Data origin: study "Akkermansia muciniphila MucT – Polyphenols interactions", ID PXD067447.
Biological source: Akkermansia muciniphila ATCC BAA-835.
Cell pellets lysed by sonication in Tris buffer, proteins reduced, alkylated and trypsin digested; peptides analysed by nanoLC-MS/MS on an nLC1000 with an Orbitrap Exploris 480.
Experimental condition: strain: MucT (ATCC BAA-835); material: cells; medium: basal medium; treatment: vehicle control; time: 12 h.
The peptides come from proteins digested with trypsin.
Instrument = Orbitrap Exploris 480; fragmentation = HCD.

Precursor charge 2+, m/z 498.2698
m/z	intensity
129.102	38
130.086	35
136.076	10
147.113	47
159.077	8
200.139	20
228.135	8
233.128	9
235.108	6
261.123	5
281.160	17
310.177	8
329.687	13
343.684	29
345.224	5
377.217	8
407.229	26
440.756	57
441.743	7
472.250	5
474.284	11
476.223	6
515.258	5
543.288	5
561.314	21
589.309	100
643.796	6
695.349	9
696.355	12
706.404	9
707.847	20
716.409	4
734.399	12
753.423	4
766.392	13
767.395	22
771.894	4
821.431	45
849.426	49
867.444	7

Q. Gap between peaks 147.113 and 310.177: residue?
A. The spacing of 163.064 matches tyrosine (Y), whose residue mass is 163.063.

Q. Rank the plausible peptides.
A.
1) DFRGLPYK, confident

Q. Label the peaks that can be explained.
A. 129.102 = y(1)-18 | 130.086 = y(1)-17 | 136.076 = immonium Y | 147.113 = y(1) | 233.128 = int(PY-28) | 235.108 = a(2) | 261.123 = int(PY) | 310.177 = y(2) | 343.684 = b(6)^2 | 407.229 = y(3) | 440.756 = y(7)^2 | 474.284 = int(FRGL) | 476.223 = b(4) | 561.314 = a(5) | 589.309 = b(5) | 716.409 = y(6)-17 | 821.431 = a(7) | 849.426 = b(7)

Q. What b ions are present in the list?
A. b4, b5, b6 and b7.

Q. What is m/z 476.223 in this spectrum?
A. At m/z 476.223 the ion is b(4), which denotes the first 4 residues (DFRG), charge 1+.

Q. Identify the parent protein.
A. Large ribosomal subunit protein uL5 (rplE, B2UQM3), residues 115 to 122.